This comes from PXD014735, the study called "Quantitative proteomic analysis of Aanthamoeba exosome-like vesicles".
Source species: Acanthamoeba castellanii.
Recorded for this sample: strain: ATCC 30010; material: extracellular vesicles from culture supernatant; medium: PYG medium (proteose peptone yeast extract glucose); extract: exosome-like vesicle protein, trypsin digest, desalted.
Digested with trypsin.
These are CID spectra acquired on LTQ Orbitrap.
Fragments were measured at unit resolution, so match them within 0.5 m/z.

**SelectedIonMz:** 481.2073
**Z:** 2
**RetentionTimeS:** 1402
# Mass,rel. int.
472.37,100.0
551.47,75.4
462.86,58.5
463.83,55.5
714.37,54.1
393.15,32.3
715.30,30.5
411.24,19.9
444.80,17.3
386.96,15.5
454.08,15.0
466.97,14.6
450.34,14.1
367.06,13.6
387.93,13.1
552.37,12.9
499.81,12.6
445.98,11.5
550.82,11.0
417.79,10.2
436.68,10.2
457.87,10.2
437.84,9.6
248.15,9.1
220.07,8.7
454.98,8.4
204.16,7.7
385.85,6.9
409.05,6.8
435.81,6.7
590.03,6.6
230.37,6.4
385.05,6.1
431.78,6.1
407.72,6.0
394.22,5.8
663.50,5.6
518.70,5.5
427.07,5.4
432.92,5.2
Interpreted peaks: y2 = 204.16, y3 = 367.06, y4 = 454.08, y5 = 551.47, y6 = 714.37, b2 = 248.15, b3 = 411.24, b3-H2O = 393.15, a2 = 220.07, parent-H2O^2 = 472.37, b3-H2O M+1 = 394.22, y5 M+1 = 552.37, y6 M+1 = 715.30
ID: C(cam)SYPSYGK, 99%
Mods: carbamidomethylation on C1; Molecular formula: C42H60N10O14S; Precursor error: -1.1 ppm; Bond coverage: 5 of 7; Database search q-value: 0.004; Precursor neutral mass: 960.400 Da; Termini: one end was not made by the enzyme